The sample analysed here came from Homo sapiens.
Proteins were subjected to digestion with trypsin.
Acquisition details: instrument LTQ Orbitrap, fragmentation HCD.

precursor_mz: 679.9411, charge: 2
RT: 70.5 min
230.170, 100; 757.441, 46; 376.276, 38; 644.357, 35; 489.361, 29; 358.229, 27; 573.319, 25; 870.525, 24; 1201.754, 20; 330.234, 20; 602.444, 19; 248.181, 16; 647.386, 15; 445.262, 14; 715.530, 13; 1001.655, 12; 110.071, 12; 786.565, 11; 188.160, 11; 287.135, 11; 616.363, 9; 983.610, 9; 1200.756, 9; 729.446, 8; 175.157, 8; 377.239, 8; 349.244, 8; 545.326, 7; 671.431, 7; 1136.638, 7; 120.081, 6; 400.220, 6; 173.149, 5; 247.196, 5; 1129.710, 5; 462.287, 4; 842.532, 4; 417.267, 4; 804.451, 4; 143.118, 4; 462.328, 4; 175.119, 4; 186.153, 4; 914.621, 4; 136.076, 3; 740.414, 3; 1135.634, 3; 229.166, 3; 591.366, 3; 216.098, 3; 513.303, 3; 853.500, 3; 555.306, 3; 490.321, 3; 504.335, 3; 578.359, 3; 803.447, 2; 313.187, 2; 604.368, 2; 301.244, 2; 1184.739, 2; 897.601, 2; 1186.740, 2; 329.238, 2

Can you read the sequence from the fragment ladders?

Given a precursor m/z of 679.9411 and a charge of 2+, the neutral mass equals 1357.868 Da.

Take water plus a proton (19.018) as the start and read the y series from the C-terminus:
y1 376.276: +357.258 = K(+229.16)
y2 489.361: +113.085 = L/I
y3 602.444: +113.083 = L/I
y4 715.530: +113.086 = L/I
y5 786.565: +71.035 = A
y6 914.621: +128.056 = Q
y7 1001.655: +87.034 = S
MH+ minus the last y ion: 357.22 = Q with the terminal +229.16

b ions in order from the N-terminus, measured from a proton (1.007):
b1 358.229: +357.222 = Q with the terminal +229.16
b2 445.262: +87.033 = S
b3 573.319: +128.057 = Q
b4 644.357: +71.038 = A
b5 757.441: +113.084 = L/I
b6 870.525: +113.084 = L/I
b7 983.610: +113.085 = L/I
Last b -> MH+ - H2O (whole peptide): 357.25 = K(+229.16)

The peptide (tmt)-QSQALILK(tmt) is the match, with a theoretical mass of 1357.870 Da. The mass differences alone cannot distinguish L from I.

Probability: 0.99
Peak identities:
216.10  int. SQ
230.17  intact tag
287.14  int. SQA
313.19  int. QAL
330.23  a1
358.23  b1
376.28  y1
400.22  int. SQAL
417.27  a2
445.26  b2
489.36  y2
545.33  a3
555.31  b3-H2O
573.32  b3
602.44  y3
616.36  a4
644.36  b4
671.43  precursor-NH3++
715.53  y4
729.45  a5
740.41  b5-NH3
757.44  b5
786.57  y5
842.53  a6
853.50  b6-NH3
870.53  b6
897.60  y6-NH3
914.62  y6
983.61  b7
1001.66  y7